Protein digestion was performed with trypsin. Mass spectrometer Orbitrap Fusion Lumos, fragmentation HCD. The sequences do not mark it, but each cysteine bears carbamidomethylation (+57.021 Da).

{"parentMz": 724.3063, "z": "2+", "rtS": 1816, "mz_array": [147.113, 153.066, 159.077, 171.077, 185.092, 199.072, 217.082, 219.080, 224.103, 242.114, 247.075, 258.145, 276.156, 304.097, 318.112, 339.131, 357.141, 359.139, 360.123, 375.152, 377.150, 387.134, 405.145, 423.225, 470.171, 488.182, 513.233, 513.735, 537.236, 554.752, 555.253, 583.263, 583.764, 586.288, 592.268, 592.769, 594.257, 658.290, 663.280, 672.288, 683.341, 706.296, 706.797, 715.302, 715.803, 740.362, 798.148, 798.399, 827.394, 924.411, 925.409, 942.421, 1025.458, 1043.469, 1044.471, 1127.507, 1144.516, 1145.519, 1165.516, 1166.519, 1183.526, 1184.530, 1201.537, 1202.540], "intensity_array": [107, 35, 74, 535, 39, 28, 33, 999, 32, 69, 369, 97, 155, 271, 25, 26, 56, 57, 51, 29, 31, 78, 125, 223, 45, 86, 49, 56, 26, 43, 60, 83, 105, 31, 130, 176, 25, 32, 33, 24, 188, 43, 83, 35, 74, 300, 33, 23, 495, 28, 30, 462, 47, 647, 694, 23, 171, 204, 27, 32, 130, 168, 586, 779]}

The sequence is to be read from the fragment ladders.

Given a precursor m/z of 724.3063 and a charge of 2+, the neutral mass equals 1446.598 Da.

With water plus a proton (19.018) as the starting point, the y ladder from the C-terminus reads:
y1 147.113: +128.095 = K
y2 276.156: +129.043 = E
y3 423.225: +147.069 = F
y4 586.288: +163.063 = Y
y5 683.341: +97.053 = P
y6 740.362: +57.021 = G
y7 827.394: +87.032 = S
y8 942.421: +115.027 = D
y9 1043.469: +101.048 = T
y10 1144.516: +101.047 = T
y11 1201.537: +57.021 = G
Interval from the last y ion to the full peptide (MH+): 246.07 = possibly D + M

b series, N-terminal end first, starting from the mass of a proton (1.007):
b2 247.075: +246.068 = possibly D + M
b3 304.097: +57.022 = G
b4 405.145: +101.048 = T

The steps fix (246.068 Da)GTTDSGPYFEK, where a mass stands for residues that they leave open.

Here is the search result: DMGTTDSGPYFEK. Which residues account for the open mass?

- DM: calculated 246.067, observed 246.068
Total: 1446.597 Da calculated, 1446.598 Da from the precursor.

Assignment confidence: 99%
Peak assignments: 147.113 (y1) | 159.077 (internal GT) | 199.072 (internal TD-18) | 217.082 (internal TD) | 219.080 (a2) | 224.103 (internal SGP-18) | 242.114 (internal SGP) | 247.075 (b2) | 258.145 (y2-18) | 276.156 (y2) | 304.097 (b3) | 357.141 (internal DSGP) | 375.152 (internal GTTD) | 377.150 (a4) | 387.134 (b4-18) | 405.145 (b4) | 423.225 (y3) | 488.182 (b5-18) | 513.233 (y9-18^2) | 513.735 (y9-18^2 13C) | 537.236 (internal PYFE) | 586.288 (y4) | 592.268 (y11-18^2) | 592.769 (y11-18^2 13C) | 683.341 (y5) | 715.302 (precursor-18^2) | 740.362 (y6) | 827.394 (y7) | 924.411 (y8-18) | 925.409 (y8-18 13C) | 942.421 (y8) | 1025.458 (y9-18) | 1043.469 (y9) | 1044.471 (y9 13C) | 1144.516 (y10) | 1145.519 (y10 13C) | 1183.526 (y11-18) | 1184.530 (y11-18 13C) | 1201.537 (y11) | 1202.540 (y11 13C)